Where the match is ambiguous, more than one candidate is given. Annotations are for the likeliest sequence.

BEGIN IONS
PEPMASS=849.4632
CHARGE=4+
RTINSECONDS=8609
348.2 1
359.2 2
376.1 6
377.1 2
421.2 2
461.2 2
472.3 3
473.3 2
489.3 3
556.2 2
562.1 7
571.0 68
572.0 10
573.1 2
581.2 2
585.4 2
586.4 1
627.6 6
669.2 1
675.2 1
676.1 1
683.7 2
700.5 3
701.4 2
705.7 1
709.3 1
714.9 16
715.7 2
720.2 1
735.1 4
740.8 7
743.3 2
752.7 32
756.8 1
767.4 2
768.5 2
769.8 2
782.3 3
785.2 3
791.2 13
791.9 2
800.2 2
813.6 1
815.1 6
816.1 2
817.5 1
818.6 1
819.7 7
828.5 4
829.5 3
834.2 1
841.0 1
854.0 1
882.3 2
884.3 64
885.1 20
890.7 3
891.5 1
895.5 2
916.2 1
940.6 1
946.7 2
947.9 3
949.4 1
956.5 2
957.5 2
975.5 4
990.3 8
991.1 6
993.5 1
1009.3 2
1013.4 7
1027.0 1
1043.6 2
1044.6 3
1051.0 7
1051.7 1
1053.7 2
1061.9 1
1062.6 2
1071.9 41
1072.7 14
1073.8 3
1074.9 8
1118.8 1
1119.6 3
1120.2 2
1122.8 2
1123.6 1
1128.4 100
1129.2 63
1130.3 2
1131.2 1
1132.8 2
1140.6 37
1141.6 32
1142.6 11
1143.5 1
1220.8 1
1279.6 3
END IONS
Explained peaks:
472.3: y4
571.0: y10++
700.5: y6
701.4: y6 isotope
768.5: b4
791.2: b9++
815.1: y14++
828.5: y7
884.3: b11++
956.5: y8
957.5: y8 isotope
990.3: b13++
1071.9: b14++
1128.4: b15++
1140.6: y10
1141.6: y10 isotope
Assignment: (tmt)-YFLDNLDK(tmt)LGEPDYIPSQQDILLAR
Estimated confidence: very strong, 99%
Lower-ranked matches: none close
PTMs: a TMT 6/10/11-plex tag on the N-terminus and a TMT 6/10/11-plex tag on K8; Formula: C150[13C]8H246N34[15N]2O46; Calculated mass: 3393.8226 Da; Explained intensity: 52%; Bond coverage: 10 of 24; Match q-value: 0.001; Protein: Guanine nucleotide-binding protein subunit alpha-13 (GNA13, Q14344); Protein positions: 176-200; Precursor neutral mass: 3393.824 Da; Order not shown by the fragments: Y1-D4, N5-L9, G10-E11, P12-D13, P16-S17, D20-I21, L22-R25

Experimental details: The sample comes from Homo sapiens. Digestion was done with trypsin. Recorded with CID fragmentation (instrument: Orbitrap Fusion Lumos). Expect fragment mass errors of up to 0.5 m/z.